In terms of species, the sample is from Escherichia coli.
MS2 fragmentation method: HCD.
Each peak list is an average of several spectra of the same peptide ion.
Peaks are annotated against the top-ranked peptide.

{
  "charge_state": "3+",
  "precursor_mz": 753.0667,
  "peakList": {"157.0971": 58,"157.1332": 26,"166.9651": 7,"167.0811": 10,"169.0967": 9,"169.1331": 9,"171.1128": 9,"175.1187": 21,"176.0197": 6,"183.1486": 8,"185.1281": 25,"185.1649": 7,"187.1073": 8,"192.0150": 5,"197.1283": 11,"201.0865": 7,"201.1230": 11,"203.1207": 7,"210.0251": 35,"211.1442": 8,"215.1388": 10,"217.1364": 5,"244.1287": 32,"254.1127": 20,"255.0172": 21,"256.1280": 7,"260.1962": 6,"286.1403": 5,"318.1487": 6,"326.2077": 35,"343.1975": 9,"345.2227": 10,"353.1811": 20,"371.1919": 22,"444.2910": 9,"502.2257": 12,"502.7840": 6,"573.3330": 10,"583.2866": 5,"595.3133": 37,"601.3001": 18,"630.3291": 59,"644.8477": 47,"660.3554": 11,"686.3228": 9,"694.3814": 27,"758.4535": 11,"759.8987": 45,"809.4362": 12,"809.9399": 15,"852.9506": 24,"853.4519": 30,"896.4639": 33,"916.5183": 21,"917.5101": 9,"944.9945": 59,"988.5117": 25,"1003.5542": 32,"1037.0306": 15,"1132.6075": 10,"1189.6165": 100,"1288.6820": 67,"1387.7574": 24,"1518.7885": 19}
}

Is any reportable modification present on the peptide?
Nope.

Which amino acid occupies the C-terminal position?
R = arginine.

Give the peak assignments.
y12 (1189.6165); y13 (1288.6820); y19 2+ (944.9945); internal-VG (157.0971); y13 2+ (644.8477); y15 2+ (759.8987); y12 2+ (595.3133); y18 2+ (896.4639); y10 (1003.5542); y17 2+ isotope (853.4519); y14 2+ (694.3814); a2 (157.1332); y20 2+ (988.5117); b2 (185.1281); y17 2+ (852.9506); y14 (1387.7574); internal-PSSV (371.1919); y1 (175.1187); y9 (916.5183); internal-APSP (353.1811); y15 (1518.7885); internal-PSSVMV (601.3001); y16 2+ isotope (809.9399); y21 2+ (1037.0306); internal-PSSVM (502.2257); y16 2+ (809.4362); y7 (758.4535); y5 (573.3330); y11 (1132.6075); y3 (345.2227); y9 isotope (917.5101); internal-AP (169.0967); internal-VA (171.1128); y4 (444.2910); internal-SV (187.1073); internal-APS (256.1280); internal-SVM (318.1487); internal-VGE (286.1403)

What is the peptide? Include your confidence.
IAPSPSSVMVVGESGTGKEVVAR
How sure: 0.99

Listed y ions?
y1, y3, y4, y5, y7, y9, y10, y11, y12, y13, y14, y15, y16, y17, y18, y19, y20 and y21.

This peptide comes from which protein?
Putative uric acid sigma-54-dependent transcriptional regulator UacR (uacR, Q46802), residues 289 to 311.

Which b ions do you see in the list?
b2.

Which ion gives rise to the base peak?
The signal at m/z 1189.6165 corresponds to y12, namely the last 12 residues (GESGTGKEVVAR), charge 1+.